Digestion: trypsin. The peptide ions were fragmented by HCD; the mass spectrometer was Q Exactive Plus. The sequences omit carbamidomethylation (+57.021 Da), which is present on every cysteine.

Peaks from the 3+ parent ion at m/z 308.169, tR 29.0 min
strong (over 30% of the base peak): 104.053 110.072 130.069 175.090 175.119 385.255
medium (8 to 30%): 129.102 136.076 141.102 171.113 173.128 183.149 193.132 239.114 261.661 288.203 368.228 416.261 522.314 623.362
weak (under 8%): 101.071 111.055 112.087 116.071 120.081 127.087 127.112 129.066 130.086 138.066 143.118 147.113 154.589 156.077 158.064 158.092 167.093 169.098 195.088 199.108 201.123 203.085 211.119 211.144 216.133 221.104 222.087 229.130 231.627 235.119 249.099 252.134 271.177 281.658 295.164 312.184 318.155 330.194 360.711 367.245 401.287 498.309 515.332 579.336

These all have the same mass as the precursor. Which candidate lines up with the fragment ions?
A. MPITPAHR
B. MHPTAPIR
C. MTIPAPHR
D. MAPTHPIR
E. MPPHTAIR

D, which is MAPTHPIR. Matched ions (b and y): 1 for A, 5 for B, 1 for C, 11 for D and 3 for E.

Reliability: very high
Fragment matches:
y3+: 385.255
H immonium: 110.072
y1+: 175.119
M immonium: 104.053
a2+: 175.090
y4+: 522.314
y5+: 623.362
y4++: 261.661
y2+: 288.203
internal-PT-CO: 171.113
internal-TH: 239.114
y3-NH3+: 368.228
y3++: 193.132
internal-PI-CO: 183.149
internal-AP-CO: 141.102
y1-NH3+: 158.092
internal-PI: 211.144
y6++: 360.711
y2-NH3+: 271.177
y5++: 312.184
b2+: 203.085
y3-H2O+: 367.245
internal-AP: 169.098
internal-PT: 199.108
internal-TH-H2O: 221.104
b6++: 318.155
internal-HP: 235.119
internal-TH-CO: 211.119
R-NH3 immonium: 112.087